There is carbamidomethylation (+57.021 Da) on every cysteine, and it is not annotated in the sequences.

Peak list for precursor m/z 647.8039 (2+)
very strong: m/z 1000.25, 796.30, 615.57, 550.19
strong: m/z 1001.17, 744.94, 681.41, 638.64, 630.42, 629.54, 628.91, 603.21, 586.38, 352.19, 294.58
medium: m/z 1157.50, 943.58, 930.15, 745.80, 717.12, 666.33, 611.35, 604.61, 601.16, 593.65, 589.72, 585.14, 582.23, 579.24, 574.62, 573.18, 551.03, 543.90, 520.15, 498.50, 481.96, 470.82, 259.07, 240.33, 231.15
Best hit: M[+15.9949]FGFFVGQAM[+15.9949]K - very strong
Modified residues: oxidation on M1 and oxidation on M10
Formula: C60H87N13O15S2
Mass error: +3.6 ppm
Bonds covered: 5 of 10
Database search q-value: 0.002
Order not fixed by the main ion series: M1-F2, F5-V6, G7-Q8, A9-K11
Peak annotations: 550.19 y5 | 796.30 y7 | 943.58 y8 | 1000.25 y9 | 352.19 b3 | 930.15 b8 | 638.64 precursor-H2O^2 | 551.03 y5 M+1 | 1001.17 y9 M+1

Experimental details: The enzyme used for digestion was trypsin. Run on LTQ Orbitrap, fragmented with CID. Fragments were measured at unit resolution, so match them within 0.5 m/z.